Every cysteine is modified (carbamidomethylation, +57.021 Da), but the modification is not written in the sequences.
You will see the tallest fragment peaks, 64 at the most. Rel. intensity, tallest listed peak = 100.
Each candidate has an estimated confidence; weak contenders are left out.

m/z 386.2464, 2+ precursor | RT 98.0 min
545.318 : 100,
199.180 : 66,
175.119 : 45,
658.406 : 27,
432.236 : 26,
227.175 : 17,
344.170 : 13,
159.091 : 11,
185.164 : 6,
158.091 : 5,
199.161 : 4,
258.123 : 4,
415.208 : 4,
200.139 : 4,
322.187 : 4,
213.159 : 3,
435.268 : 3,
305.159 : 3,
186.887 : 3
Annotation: 158.091 y1-NH3, 175.119 y1, 199.180 a2, 227.175 b2, 545.318 y5, 658.406 y6
Best hit: LIGKQGR
Reliability: 70%
Other candidates: none
Observed mass: 770.478 Da

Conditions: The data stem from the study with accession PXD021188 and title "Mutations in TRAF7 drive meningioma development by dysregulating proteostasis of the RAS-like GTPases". The sample is from Homo sapiens. Digestion: trypsin. Measured on Q Exactive HF.